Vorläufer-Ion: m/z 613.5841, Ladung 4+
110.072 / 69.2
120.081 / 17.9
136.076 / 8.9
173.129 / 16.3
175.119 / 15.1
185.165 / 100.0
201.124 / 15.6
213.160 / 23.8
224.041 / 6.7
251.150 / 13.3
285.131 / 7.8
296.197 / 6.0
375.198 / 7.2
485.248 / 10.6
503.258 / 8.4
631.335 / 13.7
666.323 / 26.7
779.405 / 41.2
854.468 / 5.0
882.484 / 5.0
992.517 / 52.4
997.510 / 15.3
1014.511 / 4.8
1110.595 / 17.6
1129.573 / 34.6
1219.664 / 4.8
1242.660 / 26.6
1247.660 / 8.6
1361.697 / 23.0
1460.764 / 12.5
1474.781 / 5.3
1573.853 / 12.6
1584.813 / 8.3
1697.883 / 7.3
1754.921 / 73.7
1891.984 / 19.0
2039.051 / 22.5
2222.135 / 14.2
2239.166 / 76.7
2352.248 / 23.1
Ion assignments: 110.072: imm. H, 120.081: imm. F, 136.076: imm. Y, 173.129: int. LS-CO, 175.119: y1, 185.165: a2, 201.124: int. LS, 213.160: b2, 251.150: int. LH, 375.198: y3, 485.248: y4-H2O, 503.258: y4, 631.335: y16+++, 666.323: y5, 779.405: y6, 992.517: y8, 1129.573: y9, 1242.660: y10, 1573.853: b14, 1584.813: y13, 1754.921: y15, 1891.984: y16, 2039.051: y17, 2222.135: y19-NH3, 2239.166: y19, 2352.248: y20
Ranking:
- VLSLFHGINIDLHNVIYQAER 0.99
Modifications: none
Chemical formula: C112H175N31O31
Calculated mass: 2450.3070 Da
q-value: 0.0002
Protein: SPbeta prophage-derived pesticidal crystal protein-like YokG (yokG, O32000)
Organism: Bacillus subtilis

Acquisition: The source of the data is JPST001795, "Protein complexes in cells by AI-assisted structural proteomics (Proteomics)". The biological material was derived from Bacillus subtilis subsp. subtilis str. 168. Conditions of this sample: strain: 168. For digestion, trypsin was used. The instrument was Q Exactive.